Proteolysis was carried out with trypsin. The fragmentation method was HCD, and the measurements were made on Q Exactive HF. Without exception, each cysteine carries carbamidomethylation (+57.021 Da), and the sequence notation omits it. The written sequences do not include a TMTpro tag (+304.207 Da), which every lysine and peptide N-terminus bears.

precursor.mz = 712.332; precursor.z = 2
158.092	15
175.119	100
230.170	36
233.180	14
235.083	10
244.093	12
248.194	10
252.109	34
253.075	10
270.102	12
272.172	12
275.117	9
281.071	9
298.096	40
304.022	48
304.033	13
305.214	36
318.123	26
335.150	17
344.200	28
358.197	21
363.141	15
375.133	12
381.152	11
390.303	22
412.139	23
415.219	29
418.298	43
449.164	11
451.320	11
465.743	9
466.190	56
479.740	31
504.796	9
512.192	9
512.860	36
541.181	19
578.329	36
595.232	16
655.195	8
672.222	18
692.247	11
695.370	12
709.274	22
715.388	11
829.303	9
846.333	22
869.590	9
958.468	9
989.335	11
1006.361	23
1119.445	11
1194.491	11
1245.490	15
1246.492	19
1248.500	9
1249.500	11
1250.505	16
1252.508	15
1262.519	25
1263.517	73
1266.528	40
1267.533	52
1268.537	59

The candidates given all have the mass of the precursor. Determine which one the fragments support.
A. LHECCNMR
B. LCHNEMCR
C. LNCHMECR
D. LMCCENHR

B, namely LCHNEMCR. Counting the matched b and y ions gives 3 for A, 13 for B, 6 for C and 3 for D.

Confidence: firm, 99%
Ions assigned:
158.09  y1-NH3
175.12  y1
305.21  whole tag
318.12  y2-NH3
335.15  y2
363.14  HNE-H2O internal
375.13  NEM internal
381.15  HNE internal
390.30  a1
412.14  CHN internal
415.22  b4^2
418.30  b1
449.16  y3-NH3
466.19  y3
479.74  b5^2
512.19  HNEM internal
541.18  CHNE internal
578.33  b2
595.23  y4
692.25  y5-NH3
709.27  y5
715.39  b3
829.30  y6-NH3
846.33  y6
958.47  b5
989.34  y7-NH3
1006.36  y7